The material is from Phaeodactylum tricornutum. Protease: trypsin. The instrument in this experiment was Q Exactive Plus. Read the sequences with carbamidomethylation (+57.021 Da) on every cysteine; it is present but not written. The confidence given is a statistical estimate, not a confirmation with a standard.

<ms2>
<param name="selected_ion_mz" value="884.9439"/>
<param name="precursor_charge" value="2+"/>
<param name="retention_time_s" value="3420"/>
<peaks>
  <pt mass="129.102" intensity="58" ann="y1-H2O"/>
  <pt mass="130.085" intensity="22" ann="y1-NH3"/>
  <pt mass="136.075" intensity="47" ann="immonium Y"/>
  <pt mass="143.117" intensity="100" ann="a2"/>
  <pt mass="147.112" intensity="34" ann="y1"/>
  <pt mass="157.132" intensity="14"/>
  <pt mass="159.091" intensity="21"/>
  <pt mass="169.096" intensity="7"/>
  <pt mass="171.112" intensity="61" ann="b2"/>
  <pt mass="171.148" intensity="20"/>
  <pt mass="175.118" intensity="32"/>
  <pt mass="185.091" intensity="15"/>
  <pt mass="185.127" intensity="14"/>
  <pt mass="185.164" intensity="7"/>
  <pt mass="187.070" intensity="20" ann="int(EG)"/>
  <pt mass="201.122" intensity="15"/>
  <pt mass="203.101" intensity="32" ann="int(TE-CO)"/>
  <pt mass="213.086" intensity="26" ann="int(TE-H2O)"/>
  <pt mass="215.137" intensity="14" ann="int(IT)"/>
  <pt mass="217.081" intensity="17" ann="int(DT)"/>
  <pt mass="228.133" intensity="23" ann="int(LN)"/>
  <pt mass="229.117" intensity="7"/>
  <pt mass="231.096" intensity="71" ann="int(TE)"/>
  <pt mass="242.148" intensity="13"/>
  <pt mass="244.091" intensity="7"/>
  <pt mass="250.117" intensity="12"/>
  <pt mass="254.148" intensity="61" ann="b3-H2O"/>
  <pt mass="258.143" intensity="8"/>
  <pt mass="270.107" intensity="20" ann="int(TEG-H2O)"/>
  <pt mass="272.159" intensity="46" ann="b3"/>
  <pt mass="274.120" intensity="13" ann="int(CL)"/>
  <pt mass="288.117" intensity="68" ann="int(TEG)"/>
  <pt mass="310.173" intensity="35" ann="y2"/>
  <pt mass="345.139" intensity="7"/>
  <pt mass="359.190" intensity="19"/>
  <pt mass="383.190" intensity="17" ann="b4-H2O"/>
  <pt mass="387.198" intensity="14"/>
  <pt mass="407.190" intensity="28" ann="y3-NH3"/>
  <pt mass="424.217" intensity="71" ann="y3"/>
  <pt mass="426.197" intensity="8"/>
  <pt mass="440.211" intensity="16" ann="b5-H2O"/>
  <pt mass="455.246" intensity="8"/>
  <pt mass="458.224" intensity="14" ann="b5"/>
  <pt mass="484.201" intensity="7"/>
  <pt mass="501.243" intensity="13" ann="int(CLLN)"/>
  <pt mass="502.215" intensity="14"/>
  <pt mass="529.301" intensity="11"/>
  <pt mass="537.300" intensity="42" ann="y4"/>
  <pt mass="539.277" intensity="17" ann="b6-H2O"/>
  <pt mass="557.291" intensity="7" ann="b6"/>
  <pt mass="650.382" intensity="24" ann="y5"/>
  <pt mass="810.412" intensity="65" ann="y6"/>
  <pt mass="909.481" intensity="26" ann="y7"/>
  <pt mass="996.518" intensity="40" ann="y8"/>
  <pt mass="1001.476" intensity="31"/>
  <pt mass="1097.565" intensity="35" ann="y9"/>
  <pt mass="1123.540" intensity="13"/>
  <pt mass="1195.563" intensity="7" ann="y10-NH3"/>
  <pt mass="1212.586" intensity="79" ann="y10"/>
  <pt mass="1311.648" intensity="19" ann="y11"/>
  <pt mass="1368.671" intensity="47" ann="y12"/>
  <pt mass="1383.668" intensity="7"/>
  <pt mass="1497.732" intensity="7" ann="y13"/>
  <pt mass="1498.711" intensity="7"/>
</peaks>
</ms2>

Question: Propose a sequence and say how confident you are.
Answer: {"GITEGVDTSVCLLNYK": "almost certain"}